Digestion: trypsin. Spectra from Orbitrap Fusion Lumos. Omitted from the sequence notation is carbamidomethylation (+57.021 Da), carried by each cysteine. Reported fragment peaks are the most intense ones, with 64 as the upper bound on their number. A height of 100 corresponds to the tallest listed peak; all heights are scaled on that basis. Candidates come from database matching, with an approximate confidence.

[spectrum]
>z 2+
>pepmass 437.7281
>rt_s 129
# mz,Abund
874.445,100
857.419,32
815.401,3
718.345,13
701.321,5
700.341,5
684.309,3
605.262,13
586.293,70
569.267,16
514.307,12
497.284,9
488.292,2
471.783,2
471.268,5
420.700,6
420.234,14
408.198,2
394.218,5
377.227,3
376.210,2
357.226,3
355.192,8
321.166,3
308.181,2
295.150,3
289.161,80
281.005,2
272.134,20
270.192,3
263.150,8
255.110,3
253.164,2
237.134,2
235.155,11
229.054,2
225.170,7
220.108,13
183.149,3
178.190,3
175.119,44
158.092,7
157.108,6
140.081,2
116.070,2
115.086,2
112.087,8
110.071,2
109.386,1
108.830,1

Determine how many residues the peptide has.
A total of 7 residues.

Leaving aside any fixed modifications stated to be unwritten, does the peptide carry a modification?
No modification to report.

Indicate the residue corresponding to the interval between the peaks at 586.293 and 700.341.
A gap of 114.048 fits asparagine (N), residue mass 114.043.

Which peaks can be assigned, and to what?
y1 +R = 175.119, y2 +N = 289.161, y5 +SND = 605.262, y6 +L = 718.345, b2 +RL = 270.192, b3 +S = 357.226, b4 +N = 471.268, b5 +D = 586.293, b6 +N = 700.341, y1-H2O = 157.108, y1-NH3 = 158.092, y2-NH3 = 272.134, y6-NH3 = 701.321, b2-NH3 = 253.164, b5-NH3 = 569.267, p = 874.445, R-NH3 immonium = 112.087

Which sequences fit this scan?
RLSNDNR
Certainty: near certain, 99%

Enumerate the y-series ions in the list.
y1, y2, y5 and y6.

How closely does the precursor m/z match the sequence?
Theoretical m/z 437.7281; mass error 0.0 ppm.